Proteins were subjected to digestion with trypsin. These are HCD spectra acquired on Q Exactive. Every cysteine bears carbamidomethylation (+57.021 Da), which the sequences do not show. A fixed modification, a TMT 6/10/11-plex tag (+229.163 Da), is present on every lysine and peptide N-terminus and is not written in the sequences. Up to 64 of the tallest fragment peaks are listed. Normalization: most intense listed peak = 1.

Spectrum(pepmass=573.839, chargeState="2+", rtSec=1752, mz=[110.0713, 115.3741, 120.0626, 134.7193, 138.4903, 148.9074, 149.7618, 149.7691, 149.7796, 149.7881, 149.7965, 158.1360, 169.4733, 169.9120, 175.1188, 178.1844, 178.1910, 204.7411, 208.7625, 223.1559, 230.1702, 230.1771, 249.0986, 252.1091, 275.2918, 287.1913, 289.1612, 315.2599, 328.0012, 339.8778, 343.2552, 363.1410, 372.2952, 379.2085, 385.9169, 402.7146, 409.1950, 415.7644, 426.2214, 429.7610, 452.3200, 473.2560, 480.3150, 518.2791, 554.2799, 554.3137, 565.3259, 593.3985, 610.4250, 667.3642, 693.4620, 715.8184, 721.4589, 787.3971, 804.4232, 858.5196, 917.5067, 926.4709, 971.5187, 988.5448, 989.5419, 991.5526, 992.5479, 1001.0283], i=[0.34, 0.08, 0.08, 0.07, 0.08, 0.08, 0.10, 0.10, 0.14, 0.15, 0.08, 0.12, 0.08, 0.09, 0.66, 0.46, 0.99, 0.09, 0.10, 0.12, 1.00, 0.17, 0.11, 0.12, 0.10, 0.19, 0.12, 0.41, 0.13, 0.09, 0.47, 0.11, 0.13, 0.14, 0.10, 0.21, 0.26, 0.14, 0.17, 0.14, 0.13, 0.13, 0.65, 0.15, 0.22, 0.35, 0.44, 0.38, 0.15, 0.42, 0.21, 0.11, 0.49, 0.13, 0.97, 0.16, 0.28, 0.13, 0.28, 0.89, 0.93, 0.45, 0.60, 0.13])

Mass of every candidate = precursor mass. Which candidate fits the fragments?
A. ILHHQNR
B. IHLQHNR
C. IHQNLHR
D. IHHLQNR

Answer: B
How many b and y ions does each candidate match? 9 for A, 13 for B, 6 for C and 9 for D.

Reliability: secure, 99%
Fragment matches: 110.0713 (imm(H)) | 175.1188 (y1) | 230.1702 (intact tag) | 289.1612 (y2) | 315.2599 (a1) | 343.2552 (b1) | 379.2085 (int. HLQ) | 402.7146 (y6(2+)) | 409.1950 (y3-NH3) | 426.2214 (y3) | 429.7610 (b5(2+)) | 452.3200 (a2) | 480.3150 (b2) | 554.2799 (y4) | 565.3259 (precursor-NH3(2+)) | 593.3985 (b3) | 667.3642 (y5) | 693.4620 (a4) | 721.4589 (b4) | 787.3971 (y6-NH3) | 804.4232 (y6) | 858.5196 (b5)